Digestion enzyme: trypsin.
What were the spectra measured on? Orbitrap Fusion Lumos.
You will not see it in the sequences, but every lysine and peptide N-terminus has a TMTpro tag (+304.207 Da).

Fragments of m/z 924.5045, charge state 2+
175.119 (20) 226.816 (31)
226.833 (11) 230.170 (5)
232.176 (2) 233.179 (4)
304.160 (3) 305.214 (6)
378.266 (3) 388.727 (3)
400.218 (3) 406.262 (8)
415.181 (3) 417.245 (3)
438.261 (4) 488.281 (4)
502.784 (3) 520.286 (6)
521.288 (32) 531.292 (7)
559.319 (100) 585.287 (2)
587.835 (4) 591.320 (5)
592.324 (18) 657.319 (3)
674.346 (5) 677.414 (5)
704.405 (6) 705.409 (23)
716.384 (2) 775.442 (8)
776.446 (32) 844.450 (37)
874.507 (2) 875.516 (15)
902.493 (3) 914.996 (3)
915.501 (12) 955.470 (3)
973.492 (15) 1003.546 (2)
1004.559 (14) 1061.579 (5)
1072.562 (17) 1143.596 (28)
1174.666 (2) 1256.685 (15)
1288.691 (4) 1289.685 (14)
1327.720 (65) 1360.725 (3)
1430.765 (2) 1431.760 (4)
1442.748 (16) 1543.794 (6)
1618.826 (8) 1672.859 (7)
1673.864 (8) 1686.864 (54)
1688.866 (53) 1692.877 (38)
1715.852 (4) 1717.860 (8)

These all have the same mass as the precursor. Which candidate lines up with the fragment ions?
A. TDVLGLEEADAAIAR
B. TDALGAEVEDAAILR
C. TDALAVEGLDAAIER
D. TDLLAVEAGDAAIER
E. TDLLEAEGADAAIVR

The answer is C, TDALAVEGLDAAIER.

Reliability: very high
What each peak is:
y1	175.119
y2	304.160
y3	417.245
y4	488.281
y5	559.319
y6	674.346
y8	844.450
y9	973.492
y10	1072.562
y11	1143.596
y12	1256.685
y13	1327.720
y14	1442.748
b1	406.262
b2	521.288
b3	592.324
b4	705.409
b5	776.446
b6	875.516
b7	1004.559
b8	1061.579
b9	1174.666
b10	1289.685
b11	1360.725
b12	1431.760
y3-NH3	400.218
y6-NH3	657.319
a1	378.266
a4	677.414
prec-H2O++	915.501
int EGLD	415.181
tag ion	305.214